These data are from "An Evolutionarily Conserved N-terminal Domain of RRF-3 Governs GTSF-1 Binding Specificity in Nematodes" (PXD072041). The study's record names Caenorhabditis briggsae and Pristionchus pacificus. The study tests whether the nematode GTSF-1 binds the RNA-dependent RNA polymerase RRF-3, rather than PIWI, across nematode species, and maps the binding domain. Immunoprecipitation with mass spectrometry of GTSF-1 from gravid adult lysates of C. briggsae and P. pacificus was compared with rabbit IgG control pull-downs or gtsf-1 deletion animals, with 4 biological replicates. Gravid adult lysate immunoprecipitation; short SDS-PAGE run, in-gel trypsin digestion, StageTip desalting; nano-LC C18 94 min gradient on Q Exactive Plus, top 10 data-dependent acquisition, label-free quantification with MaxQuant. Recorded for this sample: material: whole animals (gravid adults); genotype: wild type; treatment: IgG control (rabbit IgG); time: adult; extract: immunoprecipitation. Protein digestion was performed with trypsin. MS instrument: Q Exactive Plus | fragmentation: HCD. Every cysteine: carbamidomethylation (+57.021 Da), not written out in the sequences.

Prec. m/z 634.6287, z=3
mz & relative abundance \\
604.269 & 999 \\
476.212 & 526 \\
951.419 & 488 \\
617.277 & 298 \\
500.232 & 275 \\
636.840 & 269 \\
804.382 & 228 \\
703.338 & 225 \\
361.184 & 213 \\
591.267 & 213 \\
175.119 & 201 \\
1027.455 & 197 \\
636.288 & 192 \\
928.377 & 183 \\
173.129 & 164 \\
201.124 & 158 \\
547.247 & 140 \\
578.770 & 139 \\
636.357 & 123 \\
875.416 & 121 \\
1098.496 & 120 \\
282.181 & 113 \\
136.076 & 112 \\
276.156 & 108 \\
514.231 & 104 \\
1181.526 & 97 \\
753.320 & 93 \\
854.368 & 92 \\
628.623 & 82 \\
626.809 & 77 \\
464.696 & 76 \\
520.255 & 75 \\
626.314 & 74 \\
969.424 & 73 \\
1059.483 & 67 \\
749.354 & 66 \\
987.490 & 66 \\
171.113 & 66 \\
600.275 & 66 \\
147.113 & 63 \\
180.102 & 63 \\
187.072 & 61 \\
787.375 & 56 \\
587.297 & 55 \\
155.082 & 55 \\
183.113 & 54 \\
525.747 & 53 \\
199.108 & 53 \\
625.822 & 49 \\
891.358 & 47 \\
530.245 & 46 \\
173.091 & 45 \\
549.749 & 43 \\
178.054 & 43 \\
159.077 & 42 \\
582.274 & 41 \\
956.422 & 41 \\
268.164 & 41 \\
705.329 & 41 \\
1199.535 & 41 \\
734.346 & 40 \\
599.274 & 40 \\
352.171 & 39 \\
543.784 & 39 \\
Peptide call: LM[Oxidation]DVHGDSGVATVGADGER
Reliability: confident, 99%
Not ruled out: none
Intensity explained: 56%; Backbone bonds with an ion: 9 of 18; Precursor neutral mass: 1900.864 Da; Order not shown by the fragments: L1-G9, G17-E18
Fragment ions:
* 604.269 = y6
* 476.212 = y4
* 804.382 = y8
* 703.338 = y7
* 361.184 = y3
* 591.267 = b12-H2O^2+
* 175.119 = y1
* 1027.455 = b10
* 928.377 = b9
* 173.129 = internal-TV-CO
* 201.124 = internal-TV
* 547.247 = y5
* 875.416 = y9
* 1098.496 = b11
* 514.231 = b10^2+
* 1181.526 = b12-H2O
* 628.623 = precursor-H2O^3+
* 464.696 = b9^2+
* 171.113 = internal-VA
* 600.275 = b12^2+
* 187.072 = internal-AD
* 155.082 = internal-AT-H2O
* 183.113 = internal-TV-H2O
* 173.091 = internal-AT
* 549.749 = b11^2+
* 159.077 = internal-AD-CO
* 705.329 = y15-H2O^2+
* 1199.535 = b12
* 352.171 = y7^2+